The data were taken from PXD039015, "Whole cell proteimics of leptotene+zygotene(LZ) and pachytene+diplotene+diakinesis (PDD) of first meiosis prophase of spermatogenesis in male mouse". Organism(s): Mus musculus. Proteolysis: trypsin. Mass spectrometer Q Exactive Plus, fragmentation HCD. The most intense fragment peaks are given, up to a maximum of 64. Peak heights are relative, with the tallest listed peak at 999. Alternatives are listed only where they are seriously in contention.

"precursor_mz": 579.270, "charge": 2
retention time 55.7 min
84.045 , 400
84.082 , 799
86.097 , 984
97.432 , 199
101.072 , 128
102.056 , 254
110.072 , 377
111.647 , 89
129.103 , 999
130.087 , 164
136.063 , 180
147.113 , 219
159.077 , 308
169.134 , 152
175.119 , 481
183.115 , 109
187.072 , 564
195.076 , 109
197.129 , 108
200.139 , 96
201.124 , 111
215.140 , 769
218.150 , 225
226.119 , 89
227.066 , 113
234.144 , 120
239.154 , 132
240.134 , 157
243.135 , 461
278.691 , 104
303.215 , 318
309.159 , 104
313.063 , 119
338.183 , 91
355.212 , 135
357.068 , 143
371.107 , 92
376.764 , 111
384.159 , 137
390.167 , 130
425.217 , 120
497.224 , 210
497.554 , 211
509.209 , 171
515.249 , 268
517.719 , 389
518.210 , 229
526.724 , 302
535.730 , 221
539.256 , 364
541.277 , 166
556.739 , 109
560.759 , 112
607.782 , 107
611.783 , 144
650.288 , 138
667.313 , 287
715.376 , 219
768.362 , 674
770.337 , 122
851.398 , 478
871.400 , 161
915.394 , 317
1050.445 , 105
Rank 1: LEM[Oxidation]TQNSYR [near certain, 99%]
Elemental formula: C47H76N14O18S | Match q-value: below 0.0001 | Observed mass: 1156.525 Da | Order not shown by the fragments: L1-E2
Identified fragments: 86.10 [imm(L/I)] | 215.14 [a2] | 768.36 [y6] | 175.12 [y1] | 851.40 [y7-CH4SO] | 243.14 [b2] | 84.05 [imm(E-H2O)] | 539.26 [y4] | 915.39 [y7] | 667.31 [y5] | 102.06 [imm(E)] | 650.29 [y5-NH3] | 390.17 [b3] | 101.07 [imm(Q)] | 425.22 [y3] | 338.18 [y2]